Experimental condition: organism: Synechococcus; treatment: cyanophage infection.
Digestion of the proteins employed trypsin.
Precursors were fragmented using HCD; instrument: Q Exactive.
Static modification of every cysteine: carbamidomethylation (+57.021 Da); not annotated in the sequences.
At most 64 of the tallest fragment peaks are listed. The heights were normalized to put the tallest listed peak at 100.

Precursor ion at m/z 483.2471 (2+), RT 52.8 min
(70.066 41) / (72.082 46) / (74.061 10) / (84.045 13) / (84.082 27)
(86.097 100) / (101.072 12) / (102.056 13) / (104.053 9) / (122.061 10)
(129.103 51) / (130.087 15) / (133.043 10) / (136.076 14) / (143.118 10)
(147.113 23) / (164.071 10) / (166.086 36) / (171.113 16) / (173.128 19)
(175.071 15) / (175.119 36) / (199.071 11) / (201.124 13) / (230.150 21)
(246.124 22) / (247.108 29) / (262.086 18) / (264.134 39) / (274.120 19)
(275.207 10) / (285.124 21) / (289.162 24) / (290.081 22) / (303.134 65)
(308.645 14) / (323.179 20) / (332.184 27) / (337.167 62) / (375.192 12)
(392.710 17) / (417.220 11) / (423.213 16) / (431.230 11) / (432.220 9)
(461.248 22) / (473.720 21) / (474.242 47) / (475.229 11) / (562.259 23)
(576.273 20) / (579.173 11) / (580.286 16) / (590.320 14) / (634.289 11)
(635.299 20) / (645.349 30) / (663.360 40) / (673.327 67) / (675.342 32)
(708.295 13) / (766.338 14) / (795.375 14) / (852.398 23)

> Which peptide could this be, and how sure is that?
{"LGGSAYQNR": "probable, 90%"}

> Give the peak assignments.
mz,ion
86.097,imm L/I
474.242,precursor-H2O 2+
175.119,y1
289.162,y2
852.398,y8
580.286,y4
171.113,b2
795.375,y7
136.076,imm Y
84.045,imm Q-NH3
101.072,imm Q
417.220,y3
634.289,y5-NH3
143.118,a2

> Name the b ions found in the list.
b2.

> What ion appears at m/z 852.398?
The peak at m/z 852.398 belongs to y8, i.e. the last 8 residues (GGSAYQNR), charge 1+.

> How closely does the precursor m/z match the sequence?
m/z calculated: 483.2436. Resulting error: +7.2 ppm.